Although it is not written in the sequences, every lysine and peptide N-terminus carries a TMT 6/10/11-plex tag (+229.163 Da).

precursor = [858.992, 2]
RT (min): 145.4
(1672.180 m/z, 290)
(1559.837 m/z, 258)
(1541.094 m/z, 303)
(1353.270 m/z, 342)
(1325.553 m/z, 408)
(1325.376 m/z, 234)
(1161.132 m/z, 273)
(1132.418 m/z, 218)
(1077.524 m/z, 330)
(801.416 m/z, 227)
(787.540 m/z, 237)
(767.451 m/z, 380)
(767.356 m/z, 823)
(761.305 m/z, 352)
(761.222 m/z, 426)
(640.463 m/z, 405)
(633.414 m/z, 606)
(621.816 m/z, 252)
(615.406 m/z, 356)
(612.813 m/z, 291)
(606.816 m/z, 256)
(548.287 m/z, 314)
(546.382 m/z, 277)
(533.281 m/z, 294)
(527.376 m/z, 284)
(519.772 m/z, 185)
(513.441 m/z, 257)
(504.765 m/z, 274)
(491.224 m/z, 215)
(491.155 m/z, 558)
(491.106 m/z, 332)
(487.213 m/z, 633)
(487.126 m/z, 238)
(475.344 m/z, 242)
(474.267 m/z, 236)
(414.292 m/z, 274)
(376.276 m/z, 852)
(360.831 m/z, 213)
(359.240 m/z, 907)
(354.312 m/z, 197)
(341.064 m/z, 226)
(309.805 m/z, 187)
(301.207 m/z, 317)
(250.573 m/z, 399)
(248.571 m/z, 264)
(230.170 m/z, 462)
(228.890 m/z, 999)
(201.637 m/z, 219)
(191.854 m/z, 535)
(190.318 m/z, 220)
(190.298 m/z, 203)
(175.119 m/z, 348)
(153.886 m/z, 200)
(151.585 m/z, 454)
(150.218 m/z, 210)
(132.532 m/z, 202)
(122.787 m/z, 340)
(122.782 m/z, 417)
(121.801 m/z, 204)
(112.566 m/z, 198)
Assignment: ALLLFETPEDALR
Est. probability: 99%
Mods: only the fixed ones
Formula: C76[13C]4H130N17[15N]O23
Matched intensity: 18%
Bonds covered: 8 of 12
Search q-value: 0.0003
Measured neutral mass: 1715.969 Da
Labelled peaks: 175.119 y1 | 359.240 y3 | 474.267 y4 | 801.416 y7 | 1077.524 y9 | 301.207 b1 | 414.292 b2 | 527.376 b3 | 640.463 b4 | 230.170 tag ion

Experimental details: This one is from Lacticaseibacillus rhamnosus. Sample details: strain: BS-Pro-8 (KCTC 15876BP); material: bacterial vesicles (extracellular vesicles and cell-derived vesicles, pooled); method: TMT 6-plex, nano-LC C18, Orbitrap Exploris 480; tmt channels: extracellular vesicles and cell-derived vesicles. Protease used: trypsin. Ion dissociation was performed by HCD.